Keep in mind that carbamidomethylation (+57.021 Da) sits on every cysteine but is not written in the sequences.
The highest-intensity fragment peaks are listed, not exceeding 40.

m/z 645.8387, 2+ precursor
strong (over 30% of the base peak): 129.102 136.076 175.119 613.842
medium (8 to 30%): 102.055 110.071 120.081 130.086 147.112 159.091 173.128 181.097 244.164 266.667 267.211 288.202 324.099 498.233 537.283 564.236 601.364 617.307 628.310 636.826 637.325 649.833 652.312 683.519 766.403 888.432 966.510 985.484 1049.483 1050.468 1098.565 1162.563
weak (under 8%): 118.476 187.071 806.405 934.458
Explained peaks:
immonium E: 102.055
y1: 175.119
y2: 288.202
p-H2O++: 636.826
p-NH3++: 637.325
y6: 806.405
y7: 934.458
y8-CH4SO: 985.484
y8: 1049.483
y9-CH4SO: 1098.565
y9: 1162.563
Proposed sequence: KIDQLM(ox)EELR (firm)
PTMs: oxidation on M6
Chemical formula: C54H95N15O19S
Matched intensity: 28%
Backbone bonds with an ion: 6 of 9
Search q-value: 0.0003
Organism: Marchantia polymorpha

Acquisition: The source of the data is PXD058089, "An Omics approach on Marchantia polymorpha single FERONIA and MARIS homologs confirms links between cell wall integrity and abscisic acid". Taxon: Marchantia polymorpha. Protein digestion was performed with trypsin. Instrument: Q Exactive Plus (fragmentation by HCD).